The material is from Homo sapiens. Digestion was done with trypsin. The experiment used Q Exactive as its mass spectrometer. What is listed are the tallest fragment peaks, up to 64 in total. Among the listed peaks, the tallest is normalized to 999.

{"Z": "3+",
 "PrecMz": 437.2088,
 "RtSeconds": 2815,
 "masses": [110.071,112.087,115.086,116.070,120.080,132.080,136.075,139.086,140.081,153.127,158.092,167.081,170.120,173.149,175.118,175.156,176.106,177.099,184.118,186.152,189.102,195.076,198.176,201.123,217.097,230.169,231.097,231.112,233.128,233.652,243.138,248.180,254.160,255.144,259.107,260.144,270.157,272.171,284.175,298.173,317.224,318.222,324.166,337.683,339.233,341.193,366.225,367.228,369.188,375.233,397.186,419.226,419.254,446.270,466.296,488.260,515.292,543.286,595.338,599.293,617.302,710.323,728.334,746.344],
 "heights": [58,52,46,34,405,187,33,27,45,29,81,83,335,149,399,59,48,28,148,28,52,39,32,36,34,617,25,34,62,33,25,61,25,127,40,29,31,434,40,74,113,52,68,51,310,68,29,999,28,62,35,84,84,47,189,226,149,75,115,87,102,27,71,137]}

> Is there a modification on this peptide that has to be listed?
Yes, a TMT 6/10/11-plex tag on the N-terminus and phosphorylation on S6.

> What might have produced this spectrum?
[TMT6plex]-HVEEFS[Phospho]PR
Confidence in the match: 99%

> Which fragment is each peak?
110.07: H immonium
112.09: R-NH3 immonium
120.08: F immonium
158.09: y(1)-NH3
175.12: y(1)
184.12: b(1)++
230.17: cleaved tag
233.65: b(2)++
254.16: y(2)-H2O
255.14: y(2)-NH3
272.17: y(2)
298.17: b(3)++
339.23: a(1)
341.19: y(3)-H3PO4
367.23: b(1)
466.30: b(2)
488.26: y(4)-H3PO4
595.34: b(3)
617.30: y(5)-H3PO4
746.34: y(6)-H3PO4

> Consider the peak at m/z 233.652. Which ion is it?
Ion b(2)++ is the peak at m/z 233.652: the first 2 residues (HV), charge 2+.

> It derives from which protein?
DNA replication licensing factor MCM6 (MCM6, Q14566), residues 408 to 415.

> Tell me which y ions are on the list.
y1 and y2.

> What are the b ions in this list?
b1, b2 and b3.